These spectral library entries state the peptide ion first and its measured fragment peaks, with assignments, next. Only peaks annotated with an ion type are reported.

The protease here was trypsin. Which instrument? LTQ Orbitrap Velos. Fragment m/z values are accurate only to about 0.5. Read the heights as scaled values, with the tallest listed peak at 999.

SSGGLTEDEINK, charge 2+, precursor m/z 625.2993
261.2 ... 97 "y2"
289.2 ... 37 "b4"
374.5 ... 160 "y6(2+) or y3"
402.5 ... 169 "b5"
403.5 ... 31 "b5 isotope"
503.3 ... 120 "y4 or b6"
529.4 ... 82 "y10-H2O(2+)"
538.4 ... 257 "y10(2+)"
600.3 ... 77 "y5-H2O"
614.3 ... 22 "b7-H2O"
616.5 ... 607 "prec-H2O(2+)"
632.3 ... 118 "b7"
633.3 ... 31 "b7 isotope"
830.4 ... 26 "y7-H2O"
831.4 ... 32 "y7-NH3"
848.4 ... 999 "y7"
849.3 ... 339 "y7 isotope"
858.2 ... 25 "b9-H2O"
876.3 ... 76 "b9"
877.3 ... 23 "b9 isotope"
961.4 ... 116 "y8"
962.4 ... 42 "y8 isotope"
971.3 ... 73 "b10-H2O"
972.4 ... 26 "b10-H2O isotope"
989.3 ... 137 "b10"
990.3 ... 49 "b10 isotope"
1018.4 ... 67 "y9"
1019.3 ... 32 "y9 isotope"
1075.4 ... 143 "y10"
1076.4 ... 91 "y10 isotope"
1103.3 ... 56 "b11"
Estimated confidence: very high

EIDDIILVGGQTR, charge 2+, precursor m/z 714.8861
276.3 ... 30 "y2"
461.3 ... 220 "y4"
500.3 ... 44 "y5-H2O"
518.2 ... 999 "y5"
519.2 ... 41 "y5 isotope"
568.2 ... 117 "b5-H2O"
586.3 ... 144 "b5"
617.3 ... 305 "y6"
681.3 ... 108 "b6-H2O"
699.4 ... 236 "b6"
700.5 ... 38 "b6 isotope"
705.7 ... 243 "prec-H2O(2+)"
730.4 ... 377 "y7"
794.3 ... 113 "b7-H2O"
795.3 ... 34 "b7-H2O isotope"
812.4 ... 216 "b7"
813.4 ... 39 "b7 isotope"
843.4 ... 279 "y8"
844.4 ... 35 "y8 isotope"
893.4 ... 120 "b8-H2O"
911.4 ... 558 "b8"
912.4 ... 83 "b8 isotope"
956.6 ... 29 "y9"
968.4 ... 206 "b9"
969.5 ... 28 "b9 isotope"
1025.5 ... 35 "b10"
1153.5 ... 48 "b11"
1186.6 ... 36 "y11"
Estimated confidence: very high